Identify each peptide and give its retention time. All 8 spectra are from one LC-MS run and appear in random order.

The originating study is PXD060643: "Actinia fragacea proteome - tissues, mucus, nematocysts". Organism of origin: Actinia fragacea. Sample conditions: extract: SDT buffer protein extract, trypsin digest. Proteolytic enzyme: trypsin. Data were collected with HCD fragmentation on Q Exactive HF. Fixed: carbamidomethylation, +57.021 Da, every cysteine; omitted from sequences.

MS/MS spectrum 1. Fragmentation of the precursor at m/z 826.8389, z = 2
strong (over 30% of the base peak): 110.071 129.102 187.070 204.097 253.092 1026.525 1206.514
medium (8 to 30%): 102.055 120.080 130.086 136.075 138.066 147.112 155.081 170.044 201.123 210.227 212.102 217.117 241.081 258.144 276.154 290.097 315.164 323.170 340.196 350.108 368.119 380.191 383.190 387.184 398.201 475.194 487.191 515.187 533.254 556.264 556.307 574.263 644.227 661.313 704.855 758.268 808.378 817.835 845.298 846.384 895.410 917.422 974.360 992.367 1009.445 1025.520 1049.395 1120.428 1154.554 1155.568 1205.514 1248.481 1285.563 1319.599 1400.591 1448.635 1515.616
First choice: HDDFENSFGAQEEK
P(correct): 0.99
Matched peaks: Imm-E = 102.055; Imm-H = 110.071; Imm-F = 120.080; y1-H2O = 129.102; y1-NH3 = 130.086; y1 = 147.112; b2 = 253.092; y2-H2O = 258.144; y2 = 276.154; b3-H2O = 350.108; b3 = 368.119; y3-H2O = 387.184; a4 = 487.191; b4 = 515.187; y4 = 533.254; b5 = 644.227; y6 = 661.313; b6 = 758.268; y7 = 808.378; precursor-H2O²⁺ = 817.835; b7 = 845.298; y8 = 895.410; b8-H2O = 974.360; b8 = 992.367; y9 = 1009.445; b9 = 1049.395; b10 = 1120.428; b11 = 1248.481; y11 = 1285.563; y12 = 1400.591; y13 = 1515.616
RT: 27.5 min

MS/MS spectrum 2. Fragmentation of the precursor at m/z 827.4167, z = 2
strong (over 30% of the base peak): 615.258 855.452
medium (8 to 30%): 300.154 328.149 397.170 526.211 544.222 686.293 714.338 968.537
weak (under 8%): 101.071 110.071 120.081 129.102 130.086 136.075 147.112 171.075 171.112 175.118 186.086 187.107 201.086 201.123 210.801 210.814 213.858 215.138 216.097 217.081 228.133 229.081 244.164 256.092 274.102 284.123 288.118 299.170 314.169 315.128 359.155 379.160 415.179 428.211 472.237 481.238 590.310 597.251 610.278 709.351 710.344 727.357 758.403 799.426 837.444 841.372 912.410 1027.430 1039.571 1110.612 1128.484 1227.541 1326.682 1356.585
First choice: (ac)-ADVSEAALPPASQEVK
P(correct): 0.99
Matched peaks: Imm-Q = 101.071; y1-H2O = 129.102; y1-NH3 = 130.086; y1 = 147.112; int. VS = 187.107; a2 = 201.086; int. SQ = 216.097; int. SE = 217.081; b2 = 229.081; int. SEA = 288.118; a3 = 300.154; b3 = 328.149; int. SEAA = 359.155; b4-H2O = 397.170; b4 = 415.179; int. PPASQ = 481.238; b5-H2O = 526.211; b5 = 544.222; y5 = 590.310; b6-H2O = 597.251; int. PPASQE = 610.278; b6 = 615.258; b7 = 686.293; y7 = 758.403; y8-H2O = 837.444; y8 = 855.452; y9 = 968.537; y10 = 1039.571; y11 = 1110.612; y13 = 1326.682
Likely co-fragmented peptide: IGQEVTDAMTEDAFK/2 at m/z 827.88, with b2 = 171.112; b3 = 299.170; b4 = 428.211; y7 = 841.372; y8 = 912.410; y9 = 1027.430; y10 = 1128.484; y11 = 1227.541; y12 = 1356.585
RT: 50.4 min

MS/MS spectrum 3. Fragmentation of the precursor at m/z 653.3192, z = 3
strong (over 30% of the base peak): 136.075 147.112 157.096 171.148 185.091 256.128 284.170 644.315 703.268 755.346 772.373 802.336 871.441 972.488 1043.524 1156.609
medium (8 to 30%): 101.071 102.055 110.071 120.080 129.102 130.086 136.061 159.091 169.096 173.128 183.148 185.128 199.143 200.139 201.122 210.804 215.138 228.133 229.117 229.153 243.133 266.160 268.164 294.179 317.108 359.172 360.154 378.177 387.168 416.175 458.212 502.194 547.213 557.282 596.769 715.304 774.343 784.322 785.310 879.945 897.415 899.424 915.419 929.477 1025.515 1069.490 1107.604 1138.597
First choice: SPAMSDNVLATVQSCIHK
P(correct): 0.95
Matched peaks: Imm-Q = 101.071; Imm-H = 110.071; y1-H2O = 129.102; y1-NH3 = 130.086; y1 = 147.112; a2 = 157.096; int. PA = 169.096; int. TV-CO = 173.128; b2 = 185.091; int. LA = 185.128; int. TV = 201.122; a3 = 228.133; b3 = 256.128; y2-H2O = 266.160; y2 = 284.170; int. SDN = 317.108; a4 = 359.172; y6-NH3²⁺ = 378.177; b4 = 387.168; int. SDNV = 416.175; int. PAMSD = 502.194; y4 = 557.282; y5 = 644.315; b7 = 703.268; y6-NH3 = 755.346; y6 = 772.373; a8 = 774.343; b8-H2O = 784.322; b8-NH3 = 785.310; b8 = 802.336; y7 = 871.441; b9-H2O = 897.415; b9 = 915.419; y8 = 972.488; y9-H2O = 1025.515; y9 = 1043.524; b11-H2O = 1069.490; y10-H2O = 1138.597; y10 = 1156.609
RT: 51.3 min

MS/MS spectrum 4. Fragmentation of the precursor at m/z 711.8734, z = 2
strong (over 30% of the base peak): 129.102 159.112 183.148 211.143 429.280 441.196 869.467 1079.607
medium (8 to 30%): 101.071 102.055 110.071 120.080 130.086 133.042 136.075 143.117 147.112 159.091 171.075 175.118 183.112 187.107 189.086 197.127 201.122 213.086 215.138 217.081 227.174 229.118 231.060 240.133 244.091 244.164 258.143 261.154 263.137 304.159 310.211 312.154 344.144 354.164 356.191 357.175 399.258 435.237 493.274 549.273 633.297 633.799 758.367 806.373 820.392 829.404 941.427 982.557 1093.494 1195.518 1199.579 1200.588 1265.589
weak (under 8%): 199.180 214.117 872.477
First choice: DDLPLPLDDPGKK
P(correct): 0.99
Matched peaks: y1-H2O = 129.102; y1-NH3 = 130.086; y1 = 147.112; b2 = 231.060; b3 = 344.144; y4 = 429.280; y8²⁺ = 435.237; b4 = 441.196; y8 = 869.467; y9 = 982.557; y10 = 1079.607
RT: 44.1 min

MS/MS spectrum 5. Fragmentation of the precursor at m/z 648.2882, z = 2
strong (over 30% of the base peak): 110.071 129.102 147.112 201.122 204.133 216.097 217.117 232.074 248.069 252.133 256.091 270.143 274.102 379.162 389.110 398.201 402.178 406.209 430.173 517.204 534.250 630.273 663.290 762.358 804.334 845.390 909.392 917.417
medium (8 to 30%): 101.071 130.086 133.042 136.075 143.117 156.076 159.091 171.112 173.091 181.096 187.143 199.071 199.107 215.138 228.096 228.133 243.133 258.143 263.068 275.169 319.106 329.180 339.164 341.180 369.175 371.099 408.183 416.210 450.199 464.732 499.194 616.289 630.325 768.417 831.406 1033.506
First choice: GDTLM(ox)VETNDGK
P(correct): 0.99
Matched peaks: y1-H2O = 129.102; y1-NH3 = 130.086; y1 = 147.112; y2 = 204.133; b3-H2O = 256.091; b3 = 274.102; b4-H2O = 369.175; y5 = 534.250; precursor-CH4SO²⁺ = 616.289; y6 = 663.290; y7 = 762.358; y8-CH4SO = 845.390; y8 = 909.392
RT: 20.0 min

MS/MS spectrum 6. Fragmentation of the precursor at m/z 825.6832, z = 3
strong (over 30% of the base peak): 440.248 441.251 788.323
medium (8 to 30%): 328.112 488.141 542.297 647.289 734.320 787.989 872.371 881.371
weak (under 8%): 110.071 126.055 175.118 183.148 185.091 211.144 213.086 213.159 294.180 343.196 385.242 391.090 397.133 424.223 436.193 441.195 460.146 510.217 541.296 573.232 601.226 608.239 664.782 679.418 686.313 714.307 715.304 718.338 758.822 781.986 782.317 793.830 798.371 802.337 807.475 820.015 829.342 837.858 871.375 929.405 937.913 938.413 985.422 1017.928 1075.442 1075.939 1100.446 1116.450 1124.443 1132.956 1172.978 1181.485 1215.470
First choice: IPDDCISASSTLDDNHSPSQCR
P(correct): 0.99
Matched peaks: Imm-H = 110.071; y1 = 175.118; a2 = 183.148; b2 = 211.144; int. PDD = 328.112; int. DDC = 391.090; y7²⁺ = 436.193; b4 = 441.195; int. PDDC = 488.141; a5 = 573.232; b5 = 601.226; y10²⁺ = 608.239; y5 = 647.289; y11²⁺ = 664.782; a6 = 686.313; b6 = 714.307; y12²⁺ = 715.304; y6 = 734.320; y13²⁺ = 758.822; y21³⁺ = 787.989; y21³⁺+i = 788.323; y14-NH3²⁺ = 793.830; y14²⁺ = 802.337; precursor-NH3³⁺ = 820.015; y15-NH3²⁺ = 829.342; y15²⁺ = 837.858; y7 = 871.375; b8 = 872.371; y16²⁺ = 881.371; y17-NH3²⁺ = 929.405; y17²⁺ = 937.913; y17²⁺+i = 938.413; y8 = 985.422; y18²⁺ = 1017.928; y19²⁺ = 1075.442; y19²⁺+i = 1075.939; y9 = 1100.446; y20-NH3²⁺ = 1124.443; y20²⁺ = 1132.956; y21-NH3²⁺ = 1172.978; y21²⁺ = 1181.485; y10 = 1215.470
RT: 32.5 min

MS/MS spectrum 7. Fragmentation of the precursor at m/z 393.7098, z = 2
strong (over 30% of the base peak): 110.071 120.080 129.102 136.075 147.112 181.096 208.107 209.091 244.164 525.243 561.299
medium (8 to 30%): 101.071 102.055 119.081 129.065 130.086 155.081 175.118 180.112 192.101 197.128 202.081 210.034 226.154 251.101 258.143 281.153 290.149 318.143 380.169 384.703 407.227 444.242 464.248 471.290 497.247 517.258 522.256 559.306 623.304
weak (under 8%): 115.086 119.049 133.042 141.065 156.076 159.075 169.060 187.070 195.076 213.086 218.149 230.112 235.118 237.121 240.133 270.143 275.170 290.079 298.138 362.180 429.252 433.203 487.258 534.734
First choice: QPPGYPK
P(correct): 0.99
Matched peaks: a1 = 101.071; y1-H2O = 129.102; y1-NH3 = 130.086; Imm-Y = 136.075; y1 = 147.112; int. PG = 155.081; b2-H2O = 208.107; b2-NH3 = 209.091; y2-H2O = 226.154; y2 = 244.164; y5²⁺ = 281.153; int. PGY = 318.143; b4-H2O = 362.180; precursor-H2O²⁺ = 384.703; y3 = 407.227; y4 = 464.248; b5-H2O = 525.243; y5 = 561.299
RT: 11.8 min

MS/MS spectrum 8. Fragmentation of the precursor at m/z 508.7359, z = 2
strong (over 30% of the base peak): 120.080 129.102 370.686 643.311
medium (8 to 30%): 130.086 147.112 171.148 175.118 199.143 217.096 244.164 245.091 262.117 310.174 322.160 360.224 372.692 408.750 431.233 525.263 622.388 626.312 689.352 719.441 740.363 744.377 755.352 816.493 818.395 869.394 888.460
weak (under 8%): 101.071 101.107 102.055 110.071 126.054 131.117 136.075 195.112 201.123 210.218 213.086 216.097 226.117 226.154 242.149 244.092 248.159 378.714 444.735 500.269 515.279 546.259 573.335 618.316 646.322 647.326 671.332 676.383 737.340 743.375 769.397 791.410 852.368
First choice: FNETSQYK
P(correct): 0.99
Matched peaks: Imm-Q = 101.071; Imm-K = 101.107; Imm-E = 102.055; Imm-F = 120.080; y1-H2O = 129.102; y1-NH3 = 130.086; Imm-Y = 136.075; y1 = 147.112; b2-NH3 = 245.091; b2 = 262.117; y2 = 310.174; y4 = 525.263; y5 = 626.312; y6-H2O = 737.340; y6 = 755.352; y7-NH3 = 852.368; y7 = 869.394
RT: 13.8 min